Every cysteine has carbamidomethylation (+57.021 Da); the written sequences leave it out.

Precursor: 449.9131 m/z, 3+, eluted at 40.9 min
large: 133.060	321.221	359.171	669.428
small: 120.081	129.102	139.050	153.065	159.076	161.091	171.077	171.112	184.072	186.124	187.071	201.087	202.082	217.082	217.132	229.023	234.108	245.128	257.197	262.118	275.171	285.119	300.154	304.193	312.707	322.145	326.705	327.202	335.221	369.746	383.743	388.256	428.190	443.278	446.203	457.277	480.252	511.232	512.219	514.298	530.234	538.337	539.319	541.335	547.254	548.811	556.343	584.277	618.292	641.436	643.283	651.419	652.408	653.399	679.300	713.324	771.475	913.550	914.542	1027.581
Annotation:
mz,ion
120.081,Imm-F
129.102,b2++
133.060,y1
171.112,internal VA
184.072,internal NS-H2O
201.087,internal AE
202.082,internal NS
217.082,y2-NH3
217.132,internal PF-CO
234.108,y2
245.128,internal PF
257.197,b2
262.118,internal FN
300.154,internal VAE
326.705,b6-NH3++
335.221,b6++
359.171,internal PFN
383.743,b7++
446.203,internal PFNS
457.277,b8++
514.298,b9++
538.337,b5-H2O
539.319,b5-NH3
547.254,internal PFNST
548.811,b10-H2O++
556.343,b5
641.436,a6
651.419,b6-H2O
652.408,b6-NH3
669.428,b6
679.300,y6
913.550,b8
1027.581,b9
Proposed peptide: KKVAEIPFNSTN
Posterior probability: 99%
PTMs: none | Monoisotopic mass: 1346.7194 Da | Precursor error: -1.4 ppm | Share of listed intensity explained: 71% | Cleavages seen: 8 of 11 | Source protein: Sodium/potassium-transporting ATPase subunit alpha-3 (ATP1A3, P13637) | Location: 465-476 | Protein's organism: Homo sapiens | Neutral mass: 1346.717 Da | Order taken from the database: V3-E5

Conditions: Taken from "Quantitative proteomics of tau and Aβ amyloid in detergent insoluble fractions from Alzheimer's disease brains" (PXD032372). Biological source: Homo sapiens. Conditions of this sample: material: frontal cortex; clinical group: Alzheimer's disease. Proteins were subjected to digestion with Lys-N. Mass spectrometer: Orbitrap Eclipse. Fragmentation method: HCD.